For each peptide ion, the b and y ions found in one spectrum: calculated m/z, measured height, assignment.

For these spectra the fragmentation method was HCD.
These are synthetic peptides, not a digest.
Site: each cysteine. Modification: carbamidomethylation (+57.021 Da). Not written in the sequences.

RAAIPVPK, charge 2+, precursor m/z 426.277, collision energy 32
(147.113,17) "y1";(244.166,100) "y2";(255.163,9) "b5^2"
(299.183,3) "b3";(412.267,52) "b4";(440.287,1) "y4"
(509.319,7) "b5";(608.388,86) "b6"

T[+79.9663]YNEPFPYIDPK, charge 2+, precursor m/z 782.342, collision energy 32
(147.113,8) "y1";(244.166,100) "y2";(359.193,11) "y3"
(732.393,34) "y6";(879.461,8) "y7";(976.514,84) "y8"
(1105.556,23) "y9";(1219.599,9) "y10";(1382.663,7) "y11"

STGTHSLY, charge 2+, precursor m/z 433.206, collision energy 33
(182.081,100) "y1";(189.087,50) "b2";(242.611,2) "b5^2"
(286.127,2) "b6^2";(295.165,5) "y2";(310.656,5) "y5^2"
(347.156,3) "b4";(382.197,2) "y3";(389.690,4) "y7^2"
(484.215,23) "b5";(519.256,27) "y4";(571.247,24) "b6"
(620.304,8) "y5";(677.325,43) "y6";(684.331,7) "b7"
(778.373,8) "y7"

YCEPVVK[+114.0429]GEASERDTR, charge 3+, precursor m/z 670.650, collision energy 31
(175.119,1) "y1";(276.167,25) "y2";(324.101,16) "b2"
(453.144,7) "b3";(510.739,5) "y9^2";(631.808,7) "y10^2"
(681.342,9) "y11^2";(730.876,5) "y12^2";(779.403,100) "y13^2"
(843.924,52) "y14^2";(867.891,2) "b14^2";(923.939,17) "y15^2"

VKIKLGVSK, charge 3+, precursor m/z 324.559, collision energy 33
(147.113,37) "y1";(228.171,10) "b2";(234.145,100) "y2"
(316.211,10) "y6^2";(333.213,14) "y3";(341.255,7) "b3"
(372.753,7) "y7^2";(390.235,63) "y4";(436.800,9) "y8^2"
(503.319,69) "y5";(631.414,49) "y6";(639.455,4) "b6"
(744.498,14) "y7"

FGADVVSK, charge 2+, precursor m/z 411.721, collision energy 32
(147.113,11) "y1";(205.097,38) "b2";(234.145,56) "y2"
(276.134,4) "b3";(333.213,35) "y3";(391.161,7) "b4"
(432.282,17) "y4";(547.309,17) "y5";(618.346,34) "y6"
(675.367,100) "y7"

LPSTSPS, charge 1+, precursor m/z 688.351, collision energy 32
(203.103,98) "y2";(211.144,37) "b2";(290.135,33) "y3"
(298.176,29) "b3";(391.182,4) "y4";(399.224,27) "b4"
(478.214,2) "y5";(486.256,100) "b5";(575.267,67) "y6"
(583.309,3) "b6"

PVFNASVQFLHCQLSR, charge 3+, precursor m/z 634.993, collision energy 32
(175.119,14) "y1";(197.128,59) "b2";(262.151,9) "y2"
(344.197,10) "b3";(375.235,4) "y3";(400.695,15) "y6^2"
(457.237,2) "y7^2";(458.240,8) "b4";(503.294,4) "y4"
(529.277,3) "b5";(530.771,10) "y8^2";(594.801,11) "y9^2"
(616.309,3) "b6";(644.335,15) "y10^2";(663.324,39) "y5"
(687.851,29) "y11^2";(723.370,37) "y12^2";(780.391,43) "y13^2"
(800.383,69) "y6";(853.925,100) "y14^2";(903.459,26) "y15^2"
(913.467,40) "y7";(1060.536,43) "y8";(1188.594,42) "y9"
(1287.663,15) "y10";(1374.695,12) "y11";(1445.732,8) "y12"

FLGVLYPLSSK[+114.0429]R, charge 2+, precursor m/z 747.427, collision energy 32
(175.119,2) "y1";(261.160,16) "b2";(318.181,25) "b3"
(401.233,6) "y6^2";(417.250,13) "b4";(482.764,3) "y7^2"
(504.289,2) "y3";(530.334,3) "b5";(591.321,5) "y4"
(693.397,2) "b6";(704.405,4) "y5";(801.458,100) "y6"
(964.521,49) "y7";(1077.598,43) "b10";(1176.674,3) "y9"
(1233.695,17) "y10"

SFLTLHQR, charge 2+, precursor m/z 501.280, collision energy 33
(175.119,32) "y1";(235.108,70) "b2";(277.164,9) "y4^2"
(303.178,19) "y2";(327.688,19) "y5^2";(348.192,10) "b3"
(384.230,41) "y6^2";(440.236,41) "y3";(449.239,7) "b4"
(457.764,12) "y7^2";(553.320,44) "y4";(654.368,100) "y5"
(767.452,69) "y6";(827.441,2) "b7"